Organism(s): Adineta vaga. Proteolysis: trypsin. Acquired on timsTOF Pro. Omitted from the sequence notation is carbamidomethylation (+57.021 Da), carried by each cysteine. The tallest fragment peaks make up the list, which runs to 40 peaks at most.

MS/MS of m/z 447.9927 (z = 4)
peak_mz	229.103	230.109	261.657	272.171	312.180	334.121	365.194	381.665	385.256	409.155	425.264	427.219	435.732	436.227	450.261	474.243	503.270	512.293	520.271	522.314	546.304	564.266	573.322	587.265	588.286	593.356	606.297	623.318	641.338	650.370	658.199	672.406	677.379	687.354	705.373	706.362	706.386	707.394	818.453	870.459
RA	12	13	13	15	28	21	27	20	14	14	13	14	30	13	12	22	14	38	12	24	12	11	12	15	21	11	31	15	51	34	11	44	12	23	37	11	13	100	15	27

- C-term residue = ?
  R (arginine).

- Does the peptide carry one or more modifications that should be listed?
  The answer is no.

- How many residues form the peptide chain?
  Residue count: 17.

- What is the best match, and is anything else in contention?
  VGPHTVNITYGGAHIPR
Posterior probability: 0.99

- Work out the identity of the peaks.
  707.394 (y7); 705.373 (b7); 650.370 (y6); 435.732 (y8 2+); 870.459 (y8); 522.314 (y4); 687.354 (b7-H2O); 474.243 (b5-H2O); 818.453 (b8); 272.171 (y2); 385.256 (y3); 427.219 (y8-NH3 2+); 261.657 (y4 2+); 573.322 (b6-H2O); 593.356 (y5)

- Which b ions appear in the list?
  b7 and b8.

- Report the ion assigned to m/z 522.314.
  The signal at m/z 522.314 is annotated y4: the last 4 residues (HIPR), charge 1+.

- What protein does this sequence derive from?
  Calponin-homology (CH) domain-containing protein (EDS130_LOCUS9179, A0A813YTV1, Adineta ricciae), residues 570 to 586 (not unique: other genes encoding it, 3).

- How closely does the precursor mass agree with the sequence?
  The theoretical value, m/z 447.9931, yields a relative error of -0.8 ppm.